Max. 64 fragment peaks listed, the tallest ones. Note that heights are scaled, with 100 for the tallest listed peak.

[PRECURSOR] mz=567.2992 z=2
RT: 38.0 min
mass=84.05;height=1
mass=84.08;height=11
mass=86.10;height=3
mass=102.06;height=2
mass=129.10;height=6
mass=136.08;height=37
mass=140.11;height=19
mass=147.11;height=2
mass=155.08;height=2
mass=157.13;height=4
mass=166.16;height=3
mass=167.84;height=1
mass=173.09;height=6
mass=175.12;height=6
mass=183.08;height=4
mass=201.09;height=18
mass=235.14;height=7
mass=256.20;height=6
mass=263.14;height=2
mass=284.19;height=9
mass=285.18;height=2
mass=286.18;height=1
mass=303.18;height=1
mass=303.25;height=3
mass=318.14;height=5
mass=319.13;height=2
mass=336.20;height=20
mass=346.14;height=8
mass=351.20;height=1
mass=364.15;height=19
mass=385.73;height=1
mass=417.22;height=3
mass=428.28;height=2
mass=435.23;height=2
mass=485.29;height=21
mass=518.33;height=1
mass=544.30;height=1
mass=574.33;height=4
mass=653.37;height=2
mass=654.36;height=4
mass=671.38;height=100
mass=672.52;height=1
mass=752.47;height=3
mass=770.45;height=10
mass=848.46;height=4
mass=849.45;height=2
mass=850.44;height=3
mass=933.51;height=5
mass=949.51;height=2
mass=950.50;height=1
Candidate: EAYVPSK(prop)QR
Certainty: probable
Modified residues: propionylation on K7
Backbone bonds with an ion: 6 of 8
Protein: Coronin-1B (CORO1B, Q9BR76)
Residues: 394-402
Taxon: Homo sapiens
Neutral mass: 1132.584 Da
Residues whose order the peaks leave open: E1-A2, S6-K7
Assigned peaks:
mass=84.05;height=1 "imm. E-H2O"
mass=84.08;height=11 "?"
mass=86.10;height=3 "?"
mass=102.06;height=2 "a1"
mass=129.10;height=6 "?"
mass=136.08;height=37 "imm. Y"
mass=140.11;height=19 "?"
mass=147.11;height=2 "?"
mass=155.08;height=2 "?"
mass=157.13;height=4 "?"
mass=166.16;height=3 "?"
mass=167.84;height=1 "?"
mass=173.09;height=6 "a2"
mass=175.12;height=6 "y1"
mass=183.08;height=4 "b2-H2O"
mass=201.09;height=18 "b2"
mass=235.14;height=7 "internal YV-CO"
mass=256.20;height=6 "?"
mass=263.14;height=2 "internal YV"
mass=284.19;height=9 "?"
mass=285.18;height=2 "?"
mass=286.18;height=1 "?"
mass=303.18;height=1 "y2"
mass=303.25;height=3 "?"
mass=318.14;height=5 "?"
mass=319.13;height=2 "?"
mass=336.20;height=20 "y5²⁺"
mass=346.14;height=8 "b3-H2O"
mass=351.20;height=1 "?"
mass=364.15;height=19 "b3"
mass=385.73;height=1 "y6²⁺"
mass=417.22;height=3 "?"
mass=428.28;height=2 "?"
mass=435.23;height=2 "?"
mass=485.29;height=21 "?"
mass=518.33;height=1 "?"
mass=544.30;height=1 "?"
mass=574.33;height=4 "y4"
mass=653.37;height=2 "y5-H2O"
mass=654.36;height=4 "y5-NH3"
mass=671.38;height=100 "y5"
mass=672.52;height=1 "?"
mass=752.47;height=3 "?"
mass=770.45;height=10 "y6"
mass=848.46;height=4 "?"
mass=849.45;height=2 "?"
mass=850.44;height=3 "?"
mass=933.51;height=5 "y7"
mass=949.51;height=2 "?"
mass=950.50;height=1 "?"

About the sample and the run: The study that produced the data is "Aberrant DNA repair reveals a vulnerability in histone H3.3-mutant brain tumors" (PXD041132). Organism: Homo sapiens. Total extracts run on SDS-PAGE; histone and SNAP-H3.3 bands excised, propionylated, trypsin digested, C8 StageTip cleaned; C18 nanoLC 50-min gradient, Q Exactive HF DDA top10. Proteolysis: trypsin. Data were collected with HCD fragmentation on Q Exactive HF.